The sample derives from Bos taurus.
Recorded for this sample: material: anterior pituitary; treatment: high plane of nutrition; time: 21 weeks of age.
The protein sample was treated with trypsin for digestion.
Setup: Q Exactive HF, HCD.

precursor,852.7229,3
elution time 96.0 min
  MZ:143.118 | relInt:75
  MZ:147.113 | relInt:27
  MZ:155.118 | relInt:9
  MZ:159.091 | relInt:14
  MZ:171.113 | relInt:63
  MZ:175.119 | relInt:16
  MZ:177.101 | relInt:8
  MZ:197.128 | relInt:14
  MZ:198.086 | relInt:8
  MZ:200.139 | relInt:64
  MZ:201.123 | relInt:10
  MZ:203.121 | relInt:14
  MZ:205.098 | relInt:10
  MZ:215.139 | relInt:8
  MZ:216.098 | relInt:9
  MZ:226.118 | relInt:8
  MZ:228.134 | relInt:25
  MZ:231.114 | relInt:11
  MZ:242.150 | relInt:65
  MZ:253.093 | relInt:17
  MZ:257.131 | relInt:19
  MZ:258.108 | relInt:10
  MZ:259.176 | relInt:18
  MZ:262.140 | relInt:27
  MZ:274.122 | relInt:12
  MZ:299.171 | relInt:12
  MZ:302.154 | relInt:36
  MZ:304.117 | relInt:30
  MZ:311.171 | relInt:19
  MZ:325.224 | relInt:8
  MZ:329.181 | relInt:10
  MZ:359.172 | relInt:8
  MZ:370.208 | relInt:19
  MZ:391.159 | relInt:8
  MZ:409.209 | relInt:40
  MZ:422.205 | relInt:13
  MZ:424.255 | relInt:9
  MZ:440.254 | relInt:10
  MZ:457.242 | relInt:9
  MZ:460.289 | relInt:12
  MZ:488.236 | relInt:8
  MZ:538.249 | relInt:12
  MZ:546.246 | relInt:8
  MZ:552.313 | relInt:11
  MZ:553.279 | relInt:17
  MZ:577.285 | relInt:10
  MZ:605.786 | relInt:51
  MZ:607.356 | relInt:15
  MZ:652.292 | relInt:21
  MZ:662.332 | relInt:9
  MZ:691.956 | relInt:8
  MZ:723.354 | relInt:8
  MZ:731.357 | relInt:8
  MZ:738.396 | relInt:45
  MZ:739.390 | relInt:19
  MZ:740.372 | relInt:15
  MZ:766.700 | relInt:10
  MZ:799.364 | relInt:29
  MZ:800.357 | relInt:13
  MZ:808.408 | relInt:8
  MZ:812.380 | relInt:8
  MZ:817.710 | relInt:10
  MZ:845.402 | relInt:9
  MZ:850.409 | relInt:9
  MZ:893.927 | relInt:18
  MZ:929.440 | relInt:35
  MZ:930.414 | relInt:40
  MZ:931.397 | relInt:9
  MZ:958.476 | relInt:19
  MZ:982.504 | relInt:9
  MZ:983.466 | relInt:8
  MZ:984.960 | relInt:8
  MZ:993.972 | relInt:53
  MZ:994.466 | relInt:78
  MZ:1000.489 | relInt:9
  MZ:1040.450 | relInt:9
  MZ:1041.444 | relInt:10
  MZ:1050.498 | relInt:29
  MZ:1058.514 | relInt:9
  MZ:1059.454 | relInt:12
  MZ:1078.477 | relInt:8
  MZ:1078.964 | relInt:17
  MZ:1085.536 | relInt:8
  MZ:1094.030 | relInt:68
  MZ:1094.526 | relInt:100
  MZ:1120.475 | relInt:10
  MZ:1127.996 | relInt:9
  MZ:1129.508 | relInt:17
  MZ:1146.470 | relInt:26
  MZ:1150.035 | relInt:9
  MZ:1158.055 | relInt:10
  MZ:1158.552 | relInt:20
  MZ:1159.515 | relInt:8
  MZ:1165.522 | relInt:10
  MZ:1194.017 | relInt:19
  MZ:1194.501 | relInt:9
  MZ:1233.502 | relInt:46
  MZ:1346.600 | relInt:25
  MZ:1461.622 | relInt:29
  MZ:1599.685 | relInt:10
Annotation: 147.113 (y1 +K) | 262.140 (y2 +D) | 409.209 (y3 +F) | 538.249 (y4 +E) | 652.292 (y5 +N) | 799.364 (y6 +F) | 930.414 (y7 +M) | 1059.454 (y8 +E) | 1146.470 (y9 +S) | 1233.502 (y10 +S) | 1346.600 (y11 +L) | 1461.622 (y12 +D) | 1078.477 (y17^2) | 1127.996 (y18^2 +V) | 171.113 (b2 +AV) | 302.154 (b3 +M) | 845.402 (b7) | 958.476 (b8 +I) | 605.786 (b10^2 +HD) | 662.332 (b11^2 +L) | 1041.444 (y8-H2O) | 143.118 (a2) | 304.117 (internal SSE) | 391.159 (internal FNE)
Peptide call: AVMVSH[Carbamidomethyl]YIHDLSSEMFNEFDK (prob. 0.70)
Neutral mass: 2555.147 Da